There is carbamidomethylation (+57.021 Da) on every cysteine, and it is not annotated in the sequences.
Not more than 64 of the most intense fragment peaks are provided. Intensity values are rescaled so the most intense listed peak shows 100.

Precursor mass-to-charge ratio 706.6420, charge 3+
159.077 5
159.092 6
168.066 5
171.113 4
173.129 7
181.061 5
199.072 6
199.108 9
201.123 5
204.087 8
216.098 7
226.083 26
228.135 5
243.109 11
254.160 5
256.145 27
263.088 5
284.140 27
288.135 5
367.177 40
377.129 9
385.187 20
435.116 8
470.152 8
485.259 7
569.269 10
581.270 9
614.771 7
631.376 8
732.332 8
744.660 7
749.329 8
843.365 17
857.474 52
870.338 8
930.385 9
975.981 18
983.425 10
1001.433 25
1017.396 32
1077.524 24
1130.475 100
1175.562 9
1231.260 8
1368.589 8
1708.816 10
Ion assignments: 263.09 y2 +ED, 377.13 y3 +N, 171.11 b2 +IG, 228.14 b3 +G, 581.27 b6 +DTH, 843.37 b8 +FD, 1001.43 b10 +SA, 1130.48 b11 +E, 983.43 b10-H2O, 367.18 internal PWT-H2O, 385.19 internal PWT, 159.09 imm W
Leading candidate: IGGDTHFDSAEPWTVQNED
Probability correct: 0.99
Elemental formula: C91H128N24O35; Cleavages seen: 8 of 18; Species: Mus musculus

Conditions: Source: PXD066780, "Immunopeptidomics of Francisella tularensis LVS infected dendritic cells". These peptides were analyzed without prior protease digestion. The instrument in this experiment was Q Exactive.